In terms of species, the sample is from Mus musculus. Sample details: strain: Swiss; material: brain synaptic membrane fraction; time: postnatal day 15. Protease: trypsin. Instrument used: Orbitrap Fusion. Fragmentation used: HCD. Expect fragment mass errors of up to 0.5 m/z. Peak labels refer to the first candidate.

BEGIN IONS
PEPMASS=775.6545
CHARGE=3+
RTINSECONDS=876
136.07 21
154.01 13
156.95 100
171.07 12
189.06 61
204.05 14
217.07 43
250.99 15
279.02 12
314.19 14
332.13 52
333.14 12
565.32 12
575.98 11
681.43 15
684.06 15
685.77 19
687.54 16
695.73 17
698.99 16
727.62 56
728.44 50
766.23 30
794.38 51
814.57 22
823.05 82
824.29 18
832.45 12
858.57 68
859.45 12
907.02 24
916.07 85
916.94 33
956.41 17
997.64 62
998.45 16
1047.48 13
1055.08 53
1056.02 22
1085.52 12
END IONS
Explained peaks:
- y9, 956.41
- y10 +E, 1085.52
- y14^2+, 766.23
- y15^2+ +G, 794.38
- y16^2+ +G, 823.05
- y17^2+ +A, 858.57
- y18^2+ +D, 916.07
- y19^2+ +Y, 997.64
- y20^2+ +D, 1055.08
- b2 +SE, 217.07
- b3 +D, 332.13
- b6 +YDA, 681.43
- y18-H2O^2+, 907.02
- b3-H2O, 314.19
- a2, 189.06
- immonium Y, 136.07
Top hit: SEDYDAGGSQDDEGSHDRGISK
Probability correct: 90%
Elemental formula: C91H137N29O43
Mass error: -0.4 ppm
Matched intensity: 56%
Bonds covered: 9 of 21
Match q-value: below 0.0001
Measured neutral mass: 2323.942 Da
Residues whose order the peaks leave open: S1-E2, S9-D12, G14-K22